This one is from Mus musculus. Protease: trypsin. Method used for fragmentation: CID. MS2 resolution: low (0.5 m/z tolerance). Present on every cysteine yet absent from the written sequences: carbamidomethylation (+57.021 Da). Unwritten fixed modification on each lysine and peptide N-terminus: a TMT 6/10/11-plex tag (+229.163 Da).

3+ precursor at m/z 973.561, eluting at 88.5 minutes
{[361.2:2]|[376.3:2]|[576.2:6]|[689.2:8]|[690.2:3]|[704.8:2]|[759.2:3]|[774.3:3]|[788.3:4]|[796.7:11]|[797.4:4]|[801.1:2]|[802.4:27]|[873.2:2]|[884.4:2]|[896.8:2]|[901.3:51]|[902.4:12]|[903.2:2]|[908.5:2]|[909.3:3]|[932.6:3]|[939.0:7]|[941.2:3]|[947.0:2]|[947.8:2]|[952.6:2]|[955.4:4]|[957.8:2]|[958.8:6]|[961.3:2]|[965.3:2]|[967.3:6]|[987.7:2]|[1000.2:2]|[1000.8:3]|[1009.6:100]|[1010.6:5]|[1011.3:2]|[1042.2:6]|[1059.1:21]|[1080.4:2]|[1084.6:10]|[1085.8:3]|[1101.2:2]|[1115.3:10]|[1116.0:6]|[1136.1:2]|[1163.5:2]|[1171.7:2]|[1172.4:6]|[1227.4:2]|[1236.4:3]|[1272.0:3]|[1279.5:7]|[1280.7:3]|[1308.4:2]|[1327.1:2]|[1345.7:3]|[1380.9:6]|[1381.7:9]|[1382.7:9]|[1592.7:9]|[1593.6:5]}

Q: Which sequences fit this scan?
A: MSQLLVPGATVPSPLRPWGPQTK
Posterior probability: 99%

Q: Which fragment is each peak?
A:
576.2,b3
689.2,b4
690.2,b4 iso1
704.8,y10++
759.2,y5
774.3,a5
796.7,y12++
802.4,b5
901.3,b6
902.4,b6 iso1
932.6,y15++
939.0,b16++
1009.6,y17++
1059.1,y18++
1115.3,y19++
1272.0,b22++
1279.5,y22++
1592.7,y12
1593.6,y12 iso1

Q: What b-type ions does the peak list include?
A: b3, b4, b5, b6, b16 and b22.

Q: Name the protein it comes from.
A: Synapsin-3 (Syn3, Q8JZP2), residues 392 to 414.

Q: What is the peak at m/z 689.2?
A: The peak at m/z 689.2 comes from b4, that is, the first 4 residues (MSQL), charge 1+.